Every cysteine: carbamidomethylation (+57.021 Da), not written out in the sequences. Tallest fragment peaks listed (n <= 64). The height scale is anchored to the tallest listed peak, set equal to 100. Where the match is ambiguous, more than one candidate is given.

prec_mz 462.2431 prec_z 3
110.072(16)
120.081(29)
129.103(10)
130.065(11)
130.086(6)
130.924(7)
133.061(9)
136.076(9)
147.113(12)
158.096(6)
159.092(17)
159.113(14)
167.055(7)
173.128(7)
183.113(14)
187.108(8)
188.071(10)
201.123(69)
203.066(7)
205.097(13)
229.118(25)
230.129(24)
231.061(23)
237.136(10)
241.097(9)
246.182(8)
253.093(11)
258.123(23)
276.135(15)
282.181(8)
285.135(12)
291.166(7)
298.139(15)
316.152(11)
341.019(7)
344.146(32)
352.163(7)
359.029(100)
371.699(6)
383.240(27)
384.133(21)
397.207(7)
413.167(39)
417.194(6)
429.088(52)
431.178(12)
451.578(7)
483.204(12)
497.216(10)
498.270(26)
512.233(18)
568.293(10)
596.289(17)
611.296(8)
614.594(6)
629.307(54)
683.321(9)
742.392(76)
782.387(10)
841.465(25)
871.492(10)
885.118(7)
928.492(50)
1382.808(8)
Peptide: IDDLSVLMDHVK (confidence 0.99)
Calculated monoisotopic mass: 1383.7068 Da | Mass error: +0.5 ppm | Cleavages seen: 10 of 11 | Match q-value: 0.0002 | From protein: Flavohemoprotein (YHB1, P39676) | Residues: 68-79 | Species: Saccharomyces cerevisiae | Order taken from the database: I1-D2
Peak assignments: imm. H at 110.072, y1-H2O at 129.103, y1-NH3 at 130.086, y1 at 147.113, a2 at 201.123, b2 at 229.118, y2 at 246.182, a3 at 316.152, b3 at 344.146, int DHV at 352.163, y6++ at 371.699, y3 at 383.240, int MDH at 384.133, int DDLS at 431.178, int MDHV at 483.204, int LMDH at 497.216, y4 at 498.270, y5-H2O at 611.296, y5 at 629.307, y6 at 742.392, y7 at 841.465, y8 at 928.492

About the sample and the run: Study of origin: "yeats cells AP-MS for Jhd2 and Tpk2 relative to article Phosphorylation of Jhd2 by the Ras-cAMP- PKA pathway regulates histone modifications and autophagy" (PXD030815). The origin of the sample is Saccharomyces cerevisiae. The study asks how glucose availability, via the Ras-cAMP-PKA pathway, regulates histone H3K4 trimethylation through phosphorylation of the demethylase Jhd2 by the PKA subunit Tpk2. Affinity purification-mass spectrometry of tagged Jhd2 and Tpk2 from yeast was used to find interacting proteins and to map Jhd2 phosphorylation sites (S321, S340). The sample: material: affinity-purified protein complexes from cell lysate; medium: YPD rich medium; time: grown to OD600 1.0; extract: anti-FLAG or IgG bead affinity purification, on-bead trypsin digest. Proteins were subjected to digestion with trypsin. Spectra were recorded on Q Exactive HF using HCD fragmentation.